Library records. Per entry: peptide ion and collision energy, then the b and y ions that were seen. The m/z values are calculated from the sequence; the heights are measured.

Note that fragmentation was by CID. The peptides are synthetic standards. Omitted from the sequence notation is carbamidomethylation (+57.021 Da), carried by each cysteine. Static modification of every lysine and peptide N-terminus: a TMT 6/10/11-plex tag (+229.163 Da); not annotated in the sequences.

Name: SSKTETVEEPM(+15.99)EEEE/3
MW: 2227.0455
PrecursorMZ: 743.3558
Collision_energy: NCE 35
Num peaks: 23
277.103 1 y2
406.146 1 y3
431.774 1 b4++
496.295 5 b5++
535.188 3 y4
546.819 6 b6++
596.353 23 b7++
660.874 50 b8++
682.224 2 y5
725.396 100 b9++
761.492 4 b3
773.922 2 b10++
779.276 22 y6
847.440 13 b11++
908.319 8 y7
911.961 9 b12++
912.917 9 y13++
956.433 2 y14++
976.482 27 b13++
1037.362 7 y8
1041.003 11 b14++
1136.430 2 y9
1237.478 2 y10

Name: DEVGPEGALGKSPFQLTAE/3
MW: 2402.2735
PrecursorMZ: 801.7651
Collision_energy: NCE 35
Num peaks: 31
320.145 1 y3
345.197 5 b1
433.229 2 y4
474.240 1 b2
561.288 2 y5
573.308 7 b3
625.353 1 y9++
630.330 4 b4
653.864 5 y10++
708.356 4 y6
710.406 9 y11++
727.382 12 b5
745.924 4 y12++
756.427 100 b11++
774.435 9 y13++
856.425 4 b6
887.483 2 y15++
892.441 22 y8
913.446 4 b7
915.994 4 y16++
922.004 15 b14++
965.528 4 y17++
984.484 9 b8
986.033 23 b15++
1030.049 4 y18++
1042.575 38 b16++
1093.099 16 b17++
1097.568 6 b9
1128.617 2 b18++
1154.589 1 b10
1306.720 4 y10

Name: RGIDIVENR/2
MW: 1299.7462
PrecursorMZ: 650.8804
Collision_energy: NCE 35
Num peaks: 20
289.162 37 y2
336.206 6 b4++
386.271 9 b1
392.748 2 b5++
418.204 1 y3
442.282 2 b6++
443.293 1 b2
506.803 5 b7++
517.273 3 y4
556.377 5 b3
563.825 8 b8++
630.357 100 y5
671.404 83 b4
745.384 3 y6
784.488 3 b5
858.468 2 y7
883.556 6 b6
915.489 21 y8
1012.599 49 b7
1126.642 12 b8

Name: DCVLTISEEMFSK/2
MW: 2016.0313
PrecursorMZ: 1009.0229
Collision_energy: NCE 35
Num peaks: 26
345.197 18 b1
376.276 14 y1
463.308 22 y2
505.228 32 b2
604.296 45 b3
610.376 21 y3
707.378 1 y10++
717.380 50 b4
741.417 31 y4
818.428 48 b5
836.928 3 y12++
870.459 27 y5
931.512 60 b6
999.502 4 y6
1018.544 11 b7
1086.534 100 y7
1147.587 12 b8
1199.618 36 y8
1276.629 22 b9
1300.666 48 y9
1407.670 13 b10
1413.750 32 y10
1512.818 7 y11
1554.738 8 b11
1641.770 4 b12
1672.849 11 y12